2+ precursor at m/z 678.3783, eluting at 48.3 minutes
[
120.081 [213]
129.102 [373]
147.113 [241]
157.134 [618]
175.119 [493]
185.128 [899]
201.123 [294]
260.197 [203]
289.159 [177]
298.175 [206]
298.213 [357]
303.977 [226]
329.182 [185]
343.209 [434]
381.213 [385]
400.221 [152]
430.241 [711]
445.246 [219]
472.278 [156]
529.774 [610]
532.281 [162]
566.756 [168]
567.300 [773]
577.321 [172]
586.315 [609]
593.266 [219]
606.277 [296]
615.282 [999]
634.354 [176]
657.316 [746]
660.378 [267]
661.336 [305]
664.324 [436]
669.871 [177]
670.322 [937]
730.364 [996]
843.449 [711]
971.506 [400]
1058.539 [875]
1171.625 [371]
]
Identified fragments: 157.13 (a2) | 175.12 (y1) | 185.13 (b2) | 201.12 (internal-LS) | 298.21 (b3) | 329.18 (internal-LSQ) | 343.21 (y3) | 430.24 (y4) | 529.77 (y9 2+) | 567.30 (y5) | 586.32 (y10 2+) | 730.36 (y6) | 843.45 (y7) | 971.51 (y8) | 1058.54 (y9) | 1171.63 (y10)
Leading candidate: ALLSQLYHSPAR
Estimated probability: 99%
Runners-up: none found
Modified residues: none | Calculated mass: 1354.7357 Da | Bond coverage: 9 of 11 | Protein: ELAV-like protein 1 (ELAVL1, Q15717) | Protein positions: 194-205 | Taxon: Homo sapiens | Precursor neutral mass: 1354.742 Da | Order taken from the database: A1-L2, P10-A11

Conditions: The origin of the sample is Homo sapiens. Enzyme: trypsin. Measured on Q Exactive HF (HCD).